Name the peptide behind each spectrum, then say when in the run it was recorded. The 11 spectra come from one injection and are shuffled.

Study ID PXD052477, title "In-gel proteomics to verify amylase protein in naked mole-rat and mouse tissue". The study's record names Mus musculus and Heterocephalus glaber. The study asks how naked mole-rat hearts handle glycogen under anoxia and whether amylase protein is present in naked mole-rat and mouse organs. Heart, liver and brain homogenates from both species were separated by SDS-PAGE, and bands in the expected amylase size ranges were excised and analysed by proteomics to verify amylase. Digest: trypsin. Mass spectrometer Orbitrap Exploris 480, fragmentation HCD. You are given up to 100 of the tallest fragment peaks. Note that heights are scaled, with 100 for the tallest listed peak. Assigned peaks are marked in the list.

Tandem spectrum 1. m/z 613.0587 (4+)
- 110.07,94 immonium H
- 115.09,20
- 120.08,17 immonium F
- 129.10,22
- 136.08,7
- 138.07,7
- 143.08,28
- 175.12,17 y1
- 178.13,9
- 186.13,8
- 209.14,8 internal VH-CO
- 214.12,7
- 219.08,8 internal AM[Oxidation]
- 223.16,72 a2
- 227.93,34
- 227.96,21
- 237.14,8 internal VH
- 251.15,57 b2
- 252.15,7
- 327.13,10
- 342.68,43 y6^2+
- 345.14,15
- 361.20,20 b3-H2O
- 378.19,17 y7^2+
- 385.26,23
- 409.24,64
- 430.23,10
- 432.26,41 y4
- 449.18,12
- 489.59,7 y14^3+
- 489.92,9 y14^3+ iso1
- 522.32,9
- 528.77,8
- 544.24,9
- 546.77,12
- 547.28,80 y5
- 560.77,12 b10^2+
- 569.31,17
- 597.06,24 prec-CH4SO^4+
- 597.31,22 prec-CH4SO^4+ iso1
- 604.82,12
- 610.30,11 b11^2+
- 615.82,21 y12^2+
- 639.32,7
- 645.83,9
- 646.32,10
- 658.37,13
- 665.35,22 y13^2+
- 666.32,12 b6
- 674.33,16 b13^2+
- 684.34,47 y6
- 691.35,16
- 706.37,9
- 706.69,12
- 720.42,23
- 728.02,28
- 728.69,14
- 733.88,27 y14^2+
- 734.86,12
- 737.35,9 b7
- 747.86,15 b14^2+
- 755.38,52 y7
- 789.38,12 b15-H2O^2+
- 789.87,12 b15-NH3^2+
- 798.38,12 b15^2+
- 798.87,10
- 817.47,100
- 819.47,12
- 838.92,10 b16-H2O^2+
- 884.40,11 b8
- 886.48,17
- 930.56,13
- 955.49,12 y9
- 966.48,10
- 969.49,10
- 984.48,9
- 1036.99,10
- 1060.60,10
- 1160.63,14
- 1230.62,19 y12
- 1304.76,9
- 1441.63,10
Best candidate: HIQATDAM[Oxidation]VHVAGFTVAHDVSAR (0.99)
Looks chimeric with: AASDIAM[Oxidation]TELPPTHPIR/3 at m/z 612.65, with 143.08 b2; 345.14 b4; 385.26 y3; 720.42 y6; 817.47 y7
tR = 35.6 min

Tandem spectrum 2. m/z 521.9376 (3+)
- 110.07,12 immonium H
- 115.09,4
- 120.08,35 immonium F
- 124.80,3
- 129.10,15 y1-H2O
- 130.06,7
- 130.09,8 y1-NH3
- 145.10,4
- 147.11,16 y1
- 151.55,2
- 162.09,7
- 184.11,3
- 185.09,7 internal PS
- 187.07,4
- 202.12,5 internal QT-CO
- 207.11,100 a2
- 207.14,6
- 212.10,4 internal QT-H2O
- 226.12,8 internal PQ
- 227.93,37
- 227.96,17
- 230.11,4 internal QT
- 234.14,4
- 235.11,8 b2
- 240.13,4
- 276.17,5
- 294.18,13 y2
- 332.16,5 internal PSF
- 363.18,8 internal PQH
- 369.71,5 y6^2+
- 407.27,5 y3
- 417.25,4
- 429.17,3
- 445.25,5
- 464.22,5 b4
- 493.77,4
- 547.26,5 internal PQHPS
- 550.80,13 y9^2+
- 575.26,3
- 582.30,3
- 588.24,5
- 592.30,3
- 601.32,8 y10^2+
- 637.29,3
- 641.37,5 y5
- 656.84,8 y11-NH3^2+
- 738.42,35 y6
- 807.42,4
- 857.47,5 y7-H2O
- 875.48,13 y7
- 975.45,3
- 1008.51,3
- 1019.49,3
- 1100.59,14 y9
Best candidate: SFQTPQHPSFLFK (0.99)
tR = 41.1 min

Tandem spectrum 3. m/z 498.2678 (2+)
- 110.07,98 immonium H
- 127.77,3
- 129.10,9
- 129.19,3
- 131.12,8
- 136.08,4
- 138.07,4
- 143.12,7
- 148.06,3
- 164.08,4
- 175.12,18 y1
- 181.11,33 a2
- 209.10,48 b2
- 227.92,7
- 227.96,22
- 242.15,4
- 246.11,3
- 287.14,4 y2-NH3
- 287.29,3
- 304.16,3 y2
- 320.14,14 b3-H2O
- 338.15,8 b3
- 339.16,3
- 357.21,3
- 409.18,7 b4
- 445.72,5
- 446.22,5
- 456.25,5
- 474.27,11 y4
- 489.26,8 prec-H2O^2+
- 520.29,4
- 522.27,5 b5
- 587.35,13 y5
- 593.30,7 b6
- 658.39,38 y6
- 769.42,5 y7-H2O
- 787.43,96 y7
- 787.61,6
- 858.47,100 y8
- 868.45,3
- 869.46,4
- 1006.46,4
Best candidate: HAEALAVER (0.99)
tR = 18.0 min

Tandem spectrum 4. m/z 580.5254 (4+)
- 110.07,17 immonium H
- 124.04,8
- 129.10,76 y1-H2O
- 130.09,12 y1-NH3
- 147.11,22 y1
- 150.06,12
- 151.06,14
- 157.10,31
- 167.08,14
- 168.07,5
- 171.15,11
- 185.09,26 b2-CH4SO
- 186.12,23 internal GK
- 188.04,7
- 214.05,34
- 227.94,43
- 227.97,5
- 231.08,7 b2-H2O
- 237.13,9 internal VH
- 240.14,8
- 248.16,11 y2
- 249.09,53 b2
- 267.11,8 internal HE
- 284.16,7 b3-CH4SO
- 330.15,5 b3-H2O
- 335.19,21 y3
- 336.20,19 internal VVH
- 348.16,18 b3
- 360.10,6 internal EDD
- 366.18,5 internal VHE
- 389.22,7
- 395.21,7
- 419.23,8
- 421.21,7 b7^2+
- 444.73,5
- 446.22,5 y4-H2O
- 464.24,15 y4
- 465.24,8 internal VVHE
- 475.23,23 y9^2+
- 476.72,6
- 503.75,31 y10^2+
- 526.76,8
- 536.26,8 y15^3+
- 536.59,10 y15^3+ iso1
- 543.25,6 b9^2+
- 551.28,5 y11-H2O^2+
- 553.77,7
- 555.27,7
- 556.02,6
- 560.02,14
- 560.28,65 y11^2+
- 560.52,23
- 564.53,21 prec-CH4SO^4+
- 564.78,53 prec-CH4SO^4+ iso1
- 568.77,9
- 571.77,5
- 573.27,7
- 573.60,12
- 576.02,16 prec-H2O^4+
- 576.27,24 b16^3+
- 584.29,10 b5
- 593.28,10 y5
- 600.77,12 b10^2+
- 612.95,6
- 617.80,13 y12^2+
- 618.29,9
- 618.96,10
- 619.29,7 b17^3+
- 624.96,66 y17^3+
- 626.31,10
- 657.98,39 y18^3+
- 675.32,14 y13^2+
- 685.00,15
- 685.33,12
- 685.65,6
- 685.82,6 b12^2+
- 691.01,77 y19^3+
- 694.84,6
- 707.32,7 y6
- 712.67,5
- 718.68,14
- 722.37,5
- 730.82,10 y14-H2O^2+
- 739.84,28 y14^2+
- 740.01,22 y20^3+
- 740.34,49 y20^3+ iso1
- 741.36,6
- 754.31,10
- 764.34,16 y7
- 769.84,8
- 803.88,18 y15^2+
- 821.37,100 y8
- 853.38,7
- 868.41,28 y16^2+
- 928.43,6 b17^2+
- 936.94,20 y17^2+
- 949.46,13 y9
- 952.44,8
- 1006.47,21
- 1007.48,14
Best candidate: TM[Oxidation]VVHEKEDDLGKGGNEESTK (0.99)
tR = 14.0 min

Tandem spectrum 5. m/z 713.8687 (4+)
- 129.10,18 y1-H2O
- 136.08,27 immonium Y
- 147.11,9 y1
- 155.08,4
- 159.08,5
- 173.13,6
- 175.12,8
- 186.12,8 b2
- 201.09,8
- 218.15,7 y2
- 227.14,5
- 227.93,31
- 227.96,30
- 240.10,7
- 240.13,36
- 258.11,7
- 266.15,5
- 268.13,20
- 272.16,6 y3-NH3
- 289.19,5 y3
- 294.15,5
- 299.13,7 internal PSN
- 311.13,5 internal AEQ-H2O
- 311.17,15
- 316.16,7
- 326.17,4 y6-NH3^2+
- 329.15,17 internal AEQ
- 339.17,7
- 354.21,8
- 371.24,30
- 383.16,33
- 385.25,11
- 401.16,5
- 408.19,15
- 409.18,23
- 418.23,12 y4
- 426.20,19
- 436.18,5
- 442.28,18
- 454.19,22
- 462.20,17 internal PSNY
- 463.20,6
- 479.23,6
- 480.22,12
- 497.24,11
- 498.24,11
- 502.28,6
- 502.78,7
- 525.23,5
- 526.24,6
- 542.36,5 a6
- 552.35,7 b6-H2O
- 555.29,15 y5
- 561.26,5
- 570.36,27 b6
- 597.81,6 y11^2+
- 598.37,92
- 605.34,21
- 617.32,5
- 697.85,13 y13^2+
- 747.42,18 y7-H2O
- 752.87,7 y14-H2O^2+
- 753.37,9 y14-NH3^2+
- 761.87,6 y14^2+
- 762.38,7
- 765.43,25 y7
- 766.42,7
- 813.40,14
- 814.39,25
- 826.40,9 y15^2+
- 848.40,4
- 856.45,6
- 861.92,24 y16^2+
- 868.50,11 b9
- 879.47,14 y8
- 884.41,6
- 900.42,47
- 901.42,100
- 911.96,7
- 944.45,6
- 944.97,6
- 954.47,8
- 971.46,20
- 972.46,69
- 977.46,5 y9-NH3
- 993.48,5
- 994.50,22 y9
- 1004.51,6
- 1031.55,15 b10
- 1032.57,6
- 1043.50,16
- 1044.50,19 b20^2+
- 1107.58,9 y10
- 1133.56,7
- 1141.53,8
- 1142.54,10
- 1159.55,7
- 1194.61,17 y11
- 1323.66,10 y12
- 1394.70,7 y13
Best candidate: GKTGLIPSNYVAEQAESIDNPLHEAAK (0.99)
tR = 43.1 min

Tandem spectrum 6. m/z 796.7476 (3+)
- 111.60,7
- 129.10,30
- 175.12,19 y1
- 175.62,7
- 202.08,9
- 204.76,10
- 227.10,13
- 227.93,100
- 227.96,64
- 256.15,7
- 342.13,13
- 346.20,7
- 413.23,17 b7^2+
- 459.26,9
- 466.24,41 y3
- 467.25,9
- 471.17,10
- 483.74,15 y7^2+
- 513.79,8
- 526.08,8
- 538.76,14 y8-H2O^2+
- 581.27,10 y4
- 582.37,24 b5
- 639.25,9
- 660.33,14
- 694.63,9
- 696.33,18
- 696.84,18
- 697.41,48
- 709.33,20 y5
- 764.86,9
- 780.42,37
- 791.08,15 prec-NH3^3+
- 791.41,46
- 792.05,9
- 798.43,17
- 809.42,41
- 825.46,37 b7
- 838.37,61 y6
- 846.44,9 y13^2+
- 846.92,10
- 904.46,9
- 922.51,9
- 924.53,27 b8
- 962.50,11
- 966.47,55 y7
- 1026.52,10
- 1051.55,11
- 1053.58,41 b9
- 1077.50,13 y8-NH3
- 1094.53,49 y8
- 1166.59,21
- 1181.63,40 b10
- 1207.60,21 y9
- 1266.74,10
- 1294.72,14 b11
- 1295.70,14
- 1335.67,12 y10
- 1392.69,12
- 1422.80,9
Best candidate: ARQLLDQVEQIQKEQDYQR (0.99)
tR = 37.9 min

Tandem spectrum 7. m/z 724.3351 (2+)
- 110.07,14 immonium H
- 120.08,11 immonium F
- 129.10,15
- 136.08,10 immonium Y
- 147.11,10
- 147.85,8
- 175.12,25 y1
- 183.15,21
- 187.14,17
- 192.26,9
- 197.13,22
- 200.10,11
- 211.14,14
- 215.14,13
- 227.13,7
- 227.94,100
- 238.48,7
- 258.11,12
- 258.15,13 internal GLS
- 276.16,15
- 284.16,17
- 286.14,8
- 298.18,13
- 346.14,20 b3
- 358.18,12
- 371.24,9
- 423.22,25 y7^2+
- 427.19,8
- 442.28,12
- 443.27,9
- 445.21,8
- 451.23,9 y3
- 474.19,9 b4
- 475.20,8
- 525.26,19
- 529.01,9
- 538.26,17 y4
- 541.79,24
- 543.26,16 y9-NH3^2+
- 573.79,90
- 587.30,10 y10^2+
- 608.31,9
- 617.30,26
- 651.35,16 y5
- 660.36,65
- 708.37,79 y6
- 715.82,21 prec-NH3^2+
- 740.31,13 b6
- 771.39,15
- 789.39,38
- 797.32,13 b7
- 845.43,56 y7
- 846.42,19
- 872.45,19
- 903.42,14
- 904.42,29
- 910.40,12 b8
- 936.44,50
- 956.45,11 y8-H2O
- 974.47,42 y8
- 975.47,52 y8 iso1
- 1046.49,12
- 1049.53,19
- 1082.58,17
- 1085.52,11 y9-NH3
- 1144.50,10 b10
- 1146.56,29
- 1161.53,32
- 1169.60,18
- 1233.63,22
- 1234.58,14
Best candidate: [Gln->pyro-Glu]-QYAQEHGLSFER (0.99)
tR = 35.9 min

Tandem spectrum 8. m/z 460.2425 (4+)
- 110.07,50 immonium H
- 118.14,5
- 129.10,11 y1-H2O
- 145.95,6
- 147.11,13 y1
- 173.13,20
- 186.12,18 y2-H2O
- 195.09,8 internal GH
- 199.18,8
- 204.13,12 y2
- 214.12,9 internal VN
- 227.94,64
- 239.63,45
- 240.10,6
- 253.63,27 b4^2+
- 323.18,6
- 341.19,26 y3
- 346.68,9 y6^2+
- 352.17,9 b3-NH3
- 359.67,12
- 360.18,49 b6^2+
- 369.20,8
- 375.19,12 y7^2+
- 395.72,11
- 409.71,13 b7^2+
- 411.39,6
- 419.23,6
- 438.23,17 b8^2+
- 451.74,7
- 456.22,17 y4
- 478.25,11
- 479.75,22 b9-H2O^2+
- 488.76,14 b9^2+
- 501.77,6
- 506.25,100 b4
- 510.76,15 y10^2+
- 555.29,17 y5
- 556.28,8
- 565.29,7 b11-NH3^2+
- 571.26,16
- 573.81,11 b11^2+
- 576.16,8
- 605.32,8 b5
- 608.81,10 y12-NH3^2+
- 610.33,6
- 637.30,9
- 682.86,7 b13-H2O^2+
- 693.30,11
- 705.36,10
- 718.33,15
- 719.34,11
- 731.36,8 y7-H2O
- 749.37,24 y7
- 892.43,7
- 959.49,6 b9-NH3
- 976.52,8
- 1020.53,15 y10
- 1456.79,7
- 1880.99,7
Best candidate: DRPHVNVGTIGHVDHGK (0.99)
tR = 21.8 min

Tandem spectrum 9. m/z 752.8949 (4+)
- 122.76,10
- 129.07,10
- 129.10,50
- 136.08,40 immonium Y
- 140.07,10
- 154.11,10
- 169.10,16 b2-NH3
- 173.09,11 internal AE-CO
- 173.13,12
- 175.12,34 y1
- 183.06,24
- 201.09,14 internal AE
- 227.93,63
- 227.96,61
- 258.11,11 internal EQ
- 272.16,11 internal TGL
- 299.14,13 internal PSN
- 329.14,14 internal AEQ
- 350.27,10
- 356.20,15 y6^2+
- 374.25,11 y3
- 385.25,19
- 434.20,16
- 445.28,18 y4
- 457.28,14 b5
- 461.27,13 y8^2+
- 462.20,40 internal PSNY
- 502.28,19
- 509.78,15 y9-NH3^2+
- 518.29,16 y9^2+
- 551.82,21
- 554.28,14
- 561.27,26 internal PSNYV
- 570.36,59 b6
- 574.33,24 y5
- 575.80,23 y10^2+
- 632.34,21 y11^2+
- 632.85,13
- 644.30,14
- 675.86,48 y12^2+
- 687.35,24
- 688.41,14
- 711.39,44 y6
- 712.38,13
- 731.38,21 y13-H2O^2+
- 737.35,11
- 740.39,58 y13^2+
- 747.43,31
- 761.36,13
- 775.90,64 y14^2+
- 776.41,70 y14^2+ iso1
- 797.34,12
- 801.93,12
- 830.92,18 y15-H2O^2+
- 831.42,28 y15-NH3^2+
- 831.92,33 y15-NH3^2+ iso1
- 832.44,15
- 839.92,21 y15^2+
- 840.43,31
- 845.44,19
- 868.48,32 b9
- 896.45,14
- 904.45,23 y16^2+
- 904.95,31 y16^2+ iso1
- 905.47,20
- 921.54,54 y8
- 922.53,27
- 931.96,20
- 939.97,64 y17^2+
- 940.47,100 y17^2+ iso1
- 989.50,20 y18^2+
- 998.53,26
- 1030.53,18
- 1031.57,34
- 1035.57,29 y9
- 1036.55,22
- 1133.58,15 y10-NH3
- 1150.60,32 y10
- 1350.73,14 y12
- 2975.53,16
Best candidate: GKTGLIPSNYVAEQAESIDNPLHEAAKR (0.99)
tR = 41.9 min

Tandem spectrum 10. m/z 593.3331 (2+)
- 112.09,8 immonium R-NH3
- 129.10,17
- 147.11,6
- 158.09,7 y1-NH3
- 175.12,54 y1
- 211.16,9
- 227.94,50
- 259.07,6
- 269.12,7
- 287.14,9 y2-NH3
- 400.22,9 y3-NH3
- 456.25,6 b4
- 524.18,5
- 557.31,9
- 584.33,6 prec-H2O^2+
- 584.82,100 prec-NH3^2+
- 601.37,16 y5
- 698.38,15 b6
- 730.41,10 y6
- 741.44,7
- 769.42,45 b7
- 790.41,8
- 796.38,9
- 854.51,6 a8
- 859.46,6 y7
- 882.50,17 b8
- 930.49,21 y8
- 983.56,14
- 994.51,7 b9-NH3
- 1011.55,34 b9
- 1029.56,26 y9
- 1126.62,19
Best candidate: RVAEELALER (0.99)
tR = 28.2 min

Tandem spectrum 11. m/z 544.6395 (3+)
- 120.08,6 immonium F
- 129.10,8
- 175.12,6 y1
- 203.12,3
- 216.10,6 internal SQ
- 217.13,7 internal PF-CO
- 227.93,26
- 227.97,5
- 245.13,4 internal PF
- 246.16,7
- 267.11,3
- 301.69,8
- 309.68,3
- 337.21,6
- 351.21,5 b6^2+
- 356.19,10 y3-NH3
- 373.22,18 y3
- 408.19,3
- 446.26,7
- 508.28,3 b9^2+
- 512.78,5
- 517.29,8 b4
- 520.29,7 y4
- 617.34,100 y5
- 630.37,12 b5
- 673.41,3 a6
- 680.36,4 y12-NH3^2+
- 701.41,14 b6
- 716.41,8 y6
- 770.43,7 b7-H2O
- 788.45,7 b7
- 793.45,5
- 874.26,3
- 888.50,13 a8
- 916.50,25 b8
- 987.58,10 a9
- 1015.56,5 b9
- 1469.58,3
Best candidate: VRNFLASQVPFPTR (0.99)
tR = 42.8 min